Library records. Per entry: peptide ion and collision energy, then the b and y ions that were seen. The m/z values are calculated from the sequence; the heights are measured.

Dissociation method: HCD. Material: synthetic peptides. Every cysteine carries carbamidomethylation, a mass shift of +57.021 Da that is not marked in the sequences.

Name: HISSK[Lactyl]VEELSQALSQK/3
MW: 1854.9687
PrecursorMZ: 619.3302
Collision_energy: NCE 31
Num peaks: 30
147.11 724 y1+
251.15 224 b2+
275.17 270 y2+
313.17 469 b5++
338.18 118 b3+
362.20 543 y3+
362.70 183 b6++
381.21 42 y7++
425.21 106 b4+
427.22 359 b7++
475.29 366 y4+
491.75 7 b8++
546.32 530 y5+
548.29 234 b9++
591.80 75 b10++
625.33 935 b5+
674.38 300 y6+
691.35 78 b12++
724.40 425 b6+
761.42 999 y7+
791.41 268 b14++
803.42 251 y14++
853.44 341 b7+
855.44 42 b15++
874.50 323 y8+
982.48 653 b8+
1003.54 239 y9+
1095.57 113 b9+
1132.58 293 y10+
1182.60 40 b10+

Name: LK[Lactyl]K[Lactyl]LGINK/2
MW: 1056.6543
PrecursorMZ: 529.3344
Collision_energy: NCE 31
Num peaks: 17
147.11 568 y1+
216.13 65 y4++
261.16 539 y2+
314.21 618 b2+
342.72 20 b5++
372.73 7 y6++
374.24 49 y3+
431.26 458 y4+
472.79 374 y7++
514.32 435 b3+
544.35 465 y5+
627.41 42 b4+
684.43 135 b5+
744.46 999 y6+
797.51 57 b6+
911.56 9 b7+
944.58 373 y7+

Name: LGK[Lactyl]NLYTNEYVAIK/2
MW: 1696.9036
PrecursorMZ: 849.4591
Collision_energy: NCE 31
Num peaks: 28
147.11 746 y1+
171.11 131 b2+
260.20 418 y2+
331.23 858 y3+
371.23 999 b3+
430.30 459 y4+
469.25 136 y8++
485.27 556 b4+
593.37 252 y5+
598.36 243 b5+
607.33 7 y10++
634.81 25 b10++
722.41 139 y6+
761.42 18 b6+
764.41 35 y12++
776.41 113 b13++
836.45 208 y7+
862.47 52 b7+
937.50 801 y8+
1100.56 890 y9+
1105.55 76 b9+
1213.65 333 y10+
1268.62 32 b10+
1327.69 448 y11+
1367.68 15 b11+
1438.72 10 b12+
1527.81 37 y12+
1551.81 10 b13+

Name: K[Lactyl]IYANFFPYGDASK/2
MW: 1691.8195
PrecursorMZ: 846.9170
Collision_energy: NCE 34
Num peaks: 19
147.11 85 y1+
234.14 62 y2+
305.18 91 y3+
314.21 325 b2+
420.21 42 y4+
477.23 161 y5+
477.27 151 b3+
548.31 19 b4+
640.29 119 y6+
662.35 16 b5+
690.32 20 y12++
730.35 14 b12++
737.35 999 y7+
809.42 26 b6+
884.41 260 y8+
1031.48 90 y9+
1145.53 116 y10+
1216.56 132 y11+
1379.63 197 y12+

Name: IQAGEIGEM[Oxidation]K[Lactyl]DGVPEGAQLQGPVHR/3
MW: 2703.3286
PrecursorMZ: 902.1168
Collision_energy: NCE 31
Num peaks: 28
175.12 999 y1+
242.15 487 b2+
313.19 191 b3+
347.19 76 y6++
370.21 453 b4+
499.25 62 b5+
508.30 170 y4+
531.79 83 y10++
565.32 245 y5+
596.32 68 y11++
630.79 60 b11++
644.84 365 y12++
693.38 158 y6+
798.40 98 b8+
806.46 64 y7+
934.52 25 y8+
1005.56 15 y9+
1062.58 57 y10+
1103.55 364 y20++
1145.55 10 b10+
1147.55 150 b22++
1191.62 103 y11+
1232.10 57 y23++
1288.68 810 y12+
1416.67 17 b13+
1444.77 54 y14+
1513.72 45 b14+
1559.79 131 y15+

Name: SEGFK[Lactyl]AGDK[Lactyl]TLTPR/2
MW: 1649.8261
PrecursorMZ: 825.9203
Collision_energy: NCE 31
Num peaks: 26
175.12 519 y1+
217.08 230 b2+
272.17 999 y2+
274.10 281 b3+
373.22 114 y3+
421.17 69 b4+
480.26 45 y8++
486.30 36 y4+
615.84 15 y10++
621.29 36 b5+
689.37 56 y11++
690.34 51 b12++
692.32 180 b6+
749.35 37 b7+
787.47 24 y6+
864.37 26 b8+
902.49 18 y7+
959.52 391 y8+
1030.55 406 y9+
1064.49 38 b9+
1165.54 17 b10+
1230.67 121 y10+
1278.62 21 b11+
1377.74 304 y11+
1379.67 21 b12+
1434.76 29 y12+

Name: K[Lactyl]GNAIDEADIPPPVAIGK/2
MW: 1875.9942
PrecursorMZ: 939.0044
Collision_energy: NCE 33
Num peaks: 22
147.11 87 y1+
204.13 69 y2+
258.14 121 b2+
317.22 41 y3+
372.19 208 b3+
388.26 49 y4+
443.22 276 b4+
556.31 67 b5+
584.38 85 y6+
671.34 42 b6+
681.43 194 y7+
778.48 999 y8+
800.38 16 b7+
871.42 13 b8+
891.57 81 y9+
986.44 104 b9+
1006.59 46 y10+
1077.63 77 y11+
1099.53 43 b10+
1206.67 39 y12+
1321.70 109 y13+
1434.78 35 y14+

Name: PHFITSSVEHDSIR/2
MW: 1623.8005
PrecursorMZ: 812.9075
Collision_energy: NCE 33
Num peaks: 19
175.12 65 y1+
235.12 999 b2+
375.24 165 y3+
382.19 239 b3+
490.26 41 y4+
495.27 65 b4+
565.78 18 y10++
596.32 16 b5+
627.32 105 y5+
695.85 65 y12++
756.36 69 y6+
764.38 139 y13++
855.43 25 y7+
942.46 91 y8+
1029.50 206 y9+
1130.54 500 y10+
1243.63 484 y11+
1390.70 597 y12+
1527.76 19 y13+

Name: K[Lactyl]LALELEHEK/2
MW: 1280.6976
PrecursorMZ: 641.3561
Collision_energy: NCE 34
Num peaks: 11
147.11 319 y1+
276.16 86 y2+
314.21 240 b2+
385.24 388 b3+
413.21 244 y3+
542.26 108 y4+
655.34 154 y5+
784.38 192 y6+
897.47 228 y7+
968.50 999 y8+
1081.59 224 y9+

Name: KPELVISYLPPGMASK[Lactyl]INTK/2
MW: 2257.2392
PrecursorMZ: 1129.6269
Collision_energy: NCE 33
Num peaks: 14
147.11 70 y1+
355.20 97 b3+
362.20 120 y3+
468.28 129 b4+
475.29 130 y4+
567.35 189 b5+
680.43 157 b6+
762.44 113 y6+
767.47 71 b7+
930.53 167 b8+
1021.53 97 y9+
1043.61 246 b9+
1118.59 129 y10+
1215.64 999 y11+

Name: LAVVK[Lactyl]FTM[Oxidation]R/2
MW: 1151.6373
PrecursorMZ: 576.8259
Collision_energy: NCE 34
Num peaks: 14
175.12 351 y1+
185.13 999 b2+
284.20 529 b3+
322.15 72 y2+
383.27 46 b4+
385.70 108 y5++
423.20 226 y3+
435.23 198 y6++
484.77 22 y7++
570.27 769 y4+
770.39 866 y5+
869.45 683 y6+
968.52 301 y7+
1039.56 105 y8+

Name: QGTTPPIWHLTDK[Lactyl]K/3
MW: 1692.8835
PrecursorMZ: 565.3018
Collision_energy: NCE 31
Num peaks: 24
147.11 163 y1+
186.09 67 b2+
287.14 51 b3+
347.23 627 y2+
388.18 8 b4+
407.23 44 y6++
462.26 64 y3+
500.27 121 y7++
509.76 10 b9++
556.81 21 y8++
563.30 139 y4+
605.33 344 y9++
653.86 999 y10++
676.39 217 y5+
695.37 36 b7+
704.39 23 y11++
754.91 5 y12++
774.40 13 b13++
813.45 178 y6+
999.53 85 y7+
1112.61 33 y8+
1209.66 93 y9+
1306.72 43 y10+
1347.67 5 b12+

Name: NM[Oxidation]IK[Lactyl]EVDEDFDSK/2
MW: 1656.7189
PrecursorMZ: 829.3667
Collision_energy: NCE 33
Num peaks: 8
147.11 613 y1+
234.14 240 y2+
262.09 999 b2+
375.17 178 b3+
740.31 324 y6+
855.34 251 y7+
1083.45 486 y9+
1283.56 581 y10+